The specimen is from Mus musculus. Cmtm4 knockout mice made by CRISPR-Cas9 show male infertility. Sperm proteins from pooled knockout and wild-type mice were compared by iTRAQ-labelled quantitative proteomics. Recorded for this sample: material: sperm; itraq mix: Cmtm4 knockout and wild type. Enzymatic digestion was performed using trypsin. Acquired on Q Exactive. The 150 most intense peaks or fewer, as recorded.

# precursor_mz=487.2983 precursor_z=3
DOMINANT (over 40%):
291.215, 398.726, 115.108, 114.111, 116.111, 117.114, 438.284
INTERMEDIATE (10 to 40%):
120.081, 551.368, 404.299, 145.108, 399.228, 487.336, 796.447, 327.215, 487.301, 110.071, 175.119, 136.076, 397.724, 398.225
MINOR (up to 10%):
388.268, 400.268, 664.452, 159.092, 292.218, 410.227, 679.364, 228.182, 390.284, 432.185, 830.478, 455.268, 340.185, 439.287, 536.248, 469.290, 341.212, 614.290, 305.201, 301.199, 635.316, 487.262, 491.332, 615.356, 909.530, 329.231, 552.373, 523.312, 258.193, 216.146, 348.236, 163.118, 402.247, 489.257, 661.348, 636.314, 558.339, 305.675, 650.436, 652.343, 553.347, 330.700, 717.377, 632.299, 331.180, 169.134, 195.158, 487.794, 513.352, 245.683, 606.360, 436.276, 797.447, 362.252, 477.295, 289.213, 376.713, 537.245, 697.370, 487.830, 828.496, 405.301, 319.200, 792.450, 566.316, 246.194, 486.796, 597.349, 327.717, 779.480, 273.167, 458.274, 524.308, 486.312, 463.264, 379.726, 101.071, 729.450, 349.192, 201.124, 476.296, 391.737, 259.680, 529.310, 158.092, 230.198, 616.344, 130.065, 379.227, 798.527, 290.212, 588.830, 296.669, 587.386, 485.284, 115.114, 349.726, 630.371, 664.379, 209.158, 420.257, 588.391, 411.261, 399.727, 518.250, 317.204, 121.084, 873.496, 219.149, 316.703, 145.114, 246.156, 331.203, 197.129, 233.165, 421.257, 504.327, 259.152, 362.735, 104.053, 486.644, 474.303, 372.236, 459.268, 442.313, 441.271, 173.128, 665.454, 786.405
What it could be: {"[iTRAQ4plex]-QHLSSIVFIK[iTRAQ4plex]": "almost certain, 98%"}
Intensity explained: 45%
Bond coverage: 9 of 9
Protein: Eukaryotic translation elongation factor 1 epsilon-1 (Eef1e1, Q9D1M4)
Measured neutral mass: 1458.873 Da
Order not shown by the fragments: none
What each peak is: 291.215 -> y1+, 404.299 -> y2+, 551.368 -> y3+, 650.436 -> y4+, 273.167 -> b1+, 410.227 -> b2+, 523.312 -> b3+, 305.675 -> b4++, 697.370 -> b5+, 349.192 -> b5++, 909.530 -> b7+, 455.268 -> b7++, 296.669 -> b4-H2O++, 679.364 -> b5-H2O+, 340.185 -> b5-H2O++, 792.450 -> b6-H2O+, 487.301 -> p+++, 101.071 -> imm(Q), 110.071 -> imm(H), 120.081 -> imm(F), 145.108 -> intact tag, 114.111 -> reporter ion, 115.108 -> reporter ion, 115.114 -> reporter ion, 116.111 -> reporter ion, 117.114 -> reporter ion, 121.084 -> imm(F) M+1, 292.218 -> y1+ M+1, 405.301 -> y2+ M+1, 552.373 -> y3+ M+1